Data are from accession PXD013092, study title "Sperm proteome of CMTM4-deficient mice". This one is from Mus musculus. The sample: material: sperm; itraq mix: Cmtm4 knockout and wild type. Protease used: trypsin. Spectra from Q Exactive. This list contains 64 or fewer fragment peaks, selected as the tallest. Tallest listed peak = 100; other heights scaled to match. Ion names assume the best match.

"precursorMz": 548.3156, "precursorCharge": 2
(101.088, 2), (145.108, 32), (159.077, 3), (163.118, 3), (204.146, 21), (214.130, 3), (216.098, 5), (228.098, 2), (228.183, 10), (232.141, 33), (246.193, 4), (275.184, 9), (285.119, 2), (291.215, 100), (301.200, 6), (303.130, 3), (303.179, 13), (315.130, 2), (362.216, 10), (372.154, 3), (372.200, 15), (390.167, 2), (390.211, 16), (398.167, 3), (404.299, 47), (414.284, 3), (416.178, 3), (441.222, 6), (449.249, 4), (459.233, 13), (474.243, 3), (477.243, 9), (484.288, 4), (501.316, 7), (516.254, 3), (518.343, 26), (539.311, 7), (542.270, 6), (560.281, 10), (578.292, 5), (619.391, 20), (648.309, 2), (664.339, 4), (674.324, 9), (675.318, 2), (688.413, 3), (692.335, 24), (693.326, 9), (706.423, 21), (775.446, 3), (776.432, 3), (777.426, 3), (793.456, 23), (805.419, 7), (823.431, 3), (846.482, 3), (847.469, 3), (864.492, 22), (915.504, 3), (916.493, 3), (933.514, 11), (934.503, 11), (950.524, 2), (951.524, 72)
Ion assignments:
291.215	y1 +K[iTRAQ4plex]
404.299	y2 +L
518.343	y3 +N
619.391	y4 +T
706.423	y5 +S
793.456	y6 +S
864.492	y7 +A
232.141	b1 +[iTRAQ4plex]-S
303.179	b2 +A
390.211	b3 +S
477.243	b4 +S
578.292	b5 +T
692.335	b6 +N
805.419	b7 +L
501.316	y3-NH3
688.413	y5-H2O
775.446	y6-H2O
776.432	y6-NH3
846.482	y7-H2O
847.469	y7-NH3
372.200	b3-H2O
459.233	b4-H2O
560.281	b5-H2O
674.324	b6-H2O
204.146	a1
275.184	a2
362.216	a3
449.249	a4
664.339	a6
777.426	a7
539.311	parent-H2O^2+
159.077	AS internal
216.098	TN internal
285.119	STN-H2O internal
303.130	STN internal
145.108	intact tag
Suggested sequence: [iTRAQ4plex]-SASSTNLK[iTRAQ4plex]
Est. probability: 99%
Elemental formula: C40[13C]6H82N12[15N]2O16; Calculated monoisotopic mass: 1094.6175 Da; Precursor error: -0.8 ppm; Bond coverage: 7 of 7; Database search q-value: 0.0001; Precursor neutral mass: 1094.617 Da; Specificity: one end was not made by the enzyme; Order not fixed by the main ion series: none